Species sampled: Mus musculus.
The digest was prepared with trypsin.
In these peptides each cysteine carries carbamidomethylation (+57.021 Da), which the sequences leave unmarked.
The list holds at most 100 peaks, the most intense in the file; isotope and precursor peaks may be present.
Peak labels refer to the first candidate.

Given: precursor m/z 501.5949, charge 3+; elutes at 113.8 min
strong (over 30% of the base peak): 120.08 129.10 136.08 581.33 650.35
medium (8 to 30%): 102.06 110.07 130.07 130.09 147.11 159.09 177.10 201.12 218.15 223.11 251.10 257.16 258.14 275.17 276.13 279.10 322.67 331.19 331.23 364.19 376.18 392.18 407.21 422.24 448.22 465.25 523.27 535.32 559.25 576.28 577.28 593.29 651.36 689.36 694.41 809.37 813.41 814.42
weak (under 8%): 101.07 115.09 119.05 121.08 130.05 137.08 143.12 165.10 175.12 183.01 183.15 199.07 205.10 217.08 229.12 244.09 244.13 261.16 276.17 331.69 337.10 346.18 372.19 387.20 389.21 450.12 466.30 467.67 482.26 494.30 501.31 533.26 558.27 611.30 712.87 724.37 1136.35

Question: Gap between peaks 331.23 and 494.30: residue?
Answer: Difference 163.07, in line with tyrosine (Y) (residue mass 163.06).

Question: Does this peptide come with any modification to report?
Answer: Nope.

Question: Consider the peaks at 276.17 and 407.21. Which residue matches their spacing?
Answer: Here the gap is 131.04, a match for methionine (M) with its residue mass of 131.04.

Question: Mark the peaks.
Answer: y1 +K (147.11), y2 +A (218.15), y3 +L (331.23), y4 +Y (494.30), y5 +S (581.33), y6 +I (694.41), b2 +KF (276.17), b3 +M (407.21), b4 +W (593.29), b6 +SE (809.37), y1-H2O (129.10), y1-NH3 (130.09), y2-NH3 (201.12), int(ISY-H2O) (346.18), int(ISY) (364.19), imm E (102.06), imm F (120.08), imm Y (136.08), imm W (159.09), imm F isotope (121.08), imm Y isotope (137.08)

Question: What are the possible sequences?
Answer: KFMWSEISYLAK
Certainty: 0.99
Probably co-isolated: GFKDQIYDIFQK/3 at m/z 501.26, with b2 (205.10), y2 (275.17), y3 (422.24), b4 (448.22), y4 (535.32), b5 (576.28), b6 (689.36), y6 (813.41)